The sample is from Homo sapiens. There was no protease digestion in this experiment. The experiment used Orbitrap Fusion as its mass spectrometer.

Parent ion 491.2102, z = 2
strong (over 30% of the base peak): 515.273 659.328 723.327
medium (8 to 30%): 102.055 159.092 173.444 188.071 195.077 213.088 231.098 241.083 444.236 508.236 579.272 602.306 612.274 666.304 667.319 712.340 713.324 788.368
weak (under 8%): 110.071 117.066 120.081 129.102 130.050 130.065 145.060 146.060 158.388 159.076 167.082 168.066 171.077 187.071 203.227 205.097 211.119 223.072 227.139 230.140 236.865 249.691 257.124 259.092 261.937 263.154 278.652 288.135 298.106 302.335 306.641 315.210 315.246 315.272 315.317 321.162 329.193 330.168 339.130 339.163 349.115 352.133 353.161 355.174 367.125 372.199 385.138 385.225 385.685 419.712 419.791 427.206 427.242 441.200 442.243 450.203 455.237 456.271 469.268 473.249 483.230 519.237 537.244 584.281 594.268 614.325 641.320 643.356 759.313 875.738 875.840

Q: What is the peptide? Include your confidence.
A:
- EEGSARM[Oxidation]W (prob. 99%)

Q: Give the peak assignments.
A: 659.328 (y(6)-64), 723.327 (y(6)), 515.273 (y(4)-64), 241.083 (b(2)-18), 579.272 (y(4)), 612.274 (b(6)-18), 231.098 (a(2)), 159.092 (imm(W)), 444.236 (y(3)-64), 602.306 (y(5)-64), 102.055 (a(1)), 508.236 (y(3)), 788.368 (y(7)-64), 666.304 (y(5)), 713.324 (b(7)-64), 759.313 (b(7)-18), 372.199 (GSAR internal), 205.097 (y(1)), 353.161 (y(6)-18(2+)), 288.135 (y(2)-64), 259.092 (b(2)), 298.106 (b(3)-18), 385.138 (b(4)-18), 352.133 (y(2)), 306.641 (b(6)-18(2+))

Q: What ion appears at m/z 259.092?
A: Identity of m/z 259.092: b(2) - the first 2 residues (EE), charge 1+.